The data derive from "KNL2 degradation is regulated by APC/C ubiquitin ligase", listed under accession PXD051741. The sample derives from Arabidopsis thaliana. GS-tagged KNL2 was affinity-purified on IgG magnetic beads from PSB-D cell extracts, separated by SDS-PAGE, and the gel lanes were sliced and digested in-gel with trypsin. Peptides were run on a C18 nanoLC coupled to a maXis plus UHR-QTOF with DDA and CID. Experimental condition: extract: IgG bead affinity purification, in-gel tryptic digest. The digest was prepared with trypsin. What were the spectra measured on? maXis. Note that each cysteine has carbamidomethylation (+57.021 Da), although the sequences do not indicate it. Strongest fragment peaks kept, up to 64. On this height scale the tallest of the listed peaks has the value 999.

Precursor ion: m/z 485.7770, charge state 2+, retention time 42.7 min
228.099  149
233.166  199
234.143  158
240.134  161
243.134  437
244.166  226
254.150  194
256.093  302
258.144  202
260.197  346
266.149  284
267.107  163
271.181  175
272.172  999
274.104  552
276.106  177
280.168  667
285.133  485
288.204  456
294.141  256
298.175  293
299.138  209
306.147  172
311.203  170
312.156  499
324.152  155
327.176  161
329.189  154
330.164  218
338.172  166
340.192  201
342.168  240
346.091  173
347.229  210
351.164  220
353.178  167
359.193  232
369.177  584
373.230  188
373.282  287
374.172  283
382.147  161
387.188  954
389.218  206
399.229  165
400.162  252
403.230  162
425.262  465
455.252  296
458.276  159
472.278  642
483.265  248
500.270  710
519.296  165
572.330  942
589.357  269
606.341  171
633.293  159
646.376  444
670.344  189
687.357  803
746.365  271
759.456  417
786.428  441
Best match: ALVDFHLR - 99%
Cleavages seen: 5 of 7
Precursor neutral mass: 969.539 Da
Termini: one end was not made by the enzyme
Peak identities: 288.204 [y2], 399.229 [b4], 425.262 [y3], 572.330 [y4], 687.357 [y5], 786.428 [y6]